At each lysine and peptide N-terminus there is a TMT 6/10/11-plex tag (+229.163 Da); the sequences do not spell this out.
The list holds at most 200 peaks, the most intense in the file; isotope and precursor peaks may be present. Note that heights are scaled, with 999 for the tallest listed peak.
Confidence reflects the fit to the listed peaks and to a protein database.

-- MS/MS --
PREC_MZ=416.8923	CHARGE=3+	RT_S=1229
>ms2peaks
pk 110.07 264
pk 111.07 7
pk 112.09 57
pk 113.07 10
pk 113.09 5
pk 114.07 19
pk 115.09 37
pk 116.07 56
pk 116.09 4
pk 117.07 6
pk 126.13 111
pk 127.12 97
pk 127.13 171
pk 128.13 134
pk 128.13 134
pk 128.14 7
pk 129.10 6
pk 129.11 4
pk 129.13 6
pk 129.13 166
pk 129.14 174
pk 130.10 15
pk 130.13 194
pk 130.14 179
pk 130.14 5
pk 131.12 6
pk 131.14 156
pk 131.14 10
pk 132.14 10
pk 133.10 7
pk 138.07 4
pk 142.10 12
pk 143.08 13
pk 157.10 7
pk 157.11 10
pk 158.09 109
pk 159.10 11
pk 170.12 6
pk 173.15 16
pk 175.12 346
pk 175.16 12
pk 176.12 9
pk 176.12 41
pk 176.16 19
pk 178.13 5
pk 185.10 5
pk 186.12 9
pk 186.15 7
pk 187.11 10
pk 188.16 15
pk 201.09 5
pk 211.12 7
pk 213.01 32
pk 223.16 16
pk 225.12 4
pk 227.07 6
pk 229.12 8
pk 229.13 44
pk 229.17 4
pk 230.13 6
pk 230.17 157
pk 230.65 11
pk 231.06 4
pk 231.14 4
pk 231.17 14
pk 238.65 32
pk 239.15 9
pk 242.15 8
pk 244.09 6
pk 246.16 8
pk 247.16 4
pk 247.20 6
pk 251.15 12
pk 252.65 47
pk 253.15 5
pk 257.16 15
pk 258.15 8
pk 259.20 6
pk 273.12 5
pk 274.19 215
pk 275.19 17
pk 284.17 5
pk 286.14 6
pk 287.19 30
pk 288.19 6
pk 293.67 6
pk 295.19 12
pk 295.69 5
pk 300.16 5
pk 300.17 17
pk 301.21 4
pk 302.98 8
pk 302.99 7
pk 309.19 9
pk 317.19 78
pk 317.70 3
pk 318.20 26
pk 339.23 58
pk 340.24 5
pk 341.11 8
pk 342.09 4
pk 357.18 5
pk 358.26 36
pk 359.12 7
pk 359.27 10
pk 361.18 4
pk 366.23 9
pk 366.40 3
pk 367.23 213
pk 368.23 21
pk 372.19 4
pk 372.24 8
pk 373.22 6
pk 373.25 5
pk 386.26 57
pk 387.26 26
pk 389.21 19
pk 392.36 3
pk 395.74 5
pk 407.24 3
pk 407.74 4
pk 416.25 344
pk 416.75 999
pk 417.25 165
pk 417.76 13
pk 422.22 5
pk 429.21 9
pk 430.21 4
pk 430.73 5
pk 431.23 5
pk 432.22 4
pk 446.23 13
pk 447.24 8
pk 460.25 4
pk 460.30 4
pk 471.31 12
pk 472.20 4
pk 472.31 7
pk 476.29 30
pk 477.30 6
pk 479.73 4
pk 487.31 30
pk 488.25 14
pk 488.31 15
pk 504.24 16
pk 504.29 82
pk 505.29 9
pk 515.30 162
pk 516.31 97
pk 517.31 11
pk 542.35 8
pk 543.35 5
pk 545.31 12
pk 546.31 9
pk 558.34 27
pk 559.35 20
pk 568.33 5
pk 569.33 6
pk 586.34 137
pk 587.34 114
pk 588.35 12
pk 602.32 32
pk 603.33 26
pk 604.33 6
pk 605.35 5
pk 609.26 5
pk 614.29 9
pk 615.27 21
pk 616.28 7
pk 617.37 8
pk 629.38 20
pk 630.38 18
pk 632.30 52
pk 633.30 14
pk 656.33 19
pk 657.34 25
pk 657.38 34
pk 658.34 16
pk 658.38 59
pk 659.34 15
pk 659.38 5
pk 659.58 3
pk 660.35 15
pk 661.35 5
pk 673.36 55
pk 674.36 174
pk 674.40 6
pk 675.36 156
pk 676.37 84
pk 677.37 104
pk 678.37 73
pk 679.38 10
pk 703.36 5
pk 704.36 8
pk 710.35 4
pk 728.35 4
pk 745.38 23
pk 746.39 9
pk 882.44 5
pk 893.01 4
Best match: HHLQDDVR
Chance of being right: 0.99
Molecular formula: C50[13C]4H86N17[15N]O16
Calculated monoisotopic mass: 1247.6574 Da
Bond coverage: 7 of 7
Residues the ladder does not order: none
Explained peaks:
y1 175.12
imm(H) 110.07
y2 274.19
b1 367.23
tag reporter 130.13
tag reporter 130.14
tag reporter 129.14
tag reporter 127.13
tag reporter 129.13
whole tag 230.17
tag reporter 131.14
tag reporter 128.13
tag reporter 128.13
tag reporter 126.13
y1-17 158.09
tag reporter 127.12
b2 504.29
a1 339.23
imm(R-17) 112.09
y5 632.30
b2(2+) 252.65
y1 iso1 176.12
a2 476.29
y6 745.38
y5-17 615.27
b1 iso1 368.23
y3 389.21
y2 iso1 275.19
int HL-28 223.16
y4 504.24
y2-17 257.16
b6(2+) 488.25
y5 iso1 633.30
int HL 251.15
y1-17 iso1 159.10
y1-18 157.11
tag reporter 131.14
tag reporter iso1 132.14
b2 iso1 505.29
y5-18 614.29
b3(2+) 309.19
y6 iso1 746.39
b3 617.37
int LQ 242.15
imm(H) iso1 111.07
y5-17 iso1 616.28
int QDD 359.12
tag reporter 128.14
b4(2+) 373.22
tag reporter 129.13
int QD 244.09
a2 iso1 477.30
int LQD 357.18
b5(2+) iso1 431.23
imm(R-17) iso1 113.09
b5-17(2+) 422.22
b5(2+) 430.73
b2(2+) iso1 253.15
a1 iso1 340.24
tag reporter 130.14
y7 882.44
y3-17 372.19
b6-17(2+) 479.73
int DD 231.06
imm(R) 129.11
y6-17 728.35
int LQDD 472.20

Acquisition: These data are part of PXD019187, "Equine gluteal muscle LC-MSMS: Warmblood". Sample source (organism): Equus caballus. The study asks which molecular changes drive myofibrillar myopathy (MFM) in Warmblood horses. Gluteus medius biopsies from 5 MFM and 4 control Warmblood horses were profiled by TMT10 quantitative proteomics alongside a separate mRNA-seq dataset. Enzymatic digestion was performed using trypsin. The spectra were recorded on Q Exactive HF.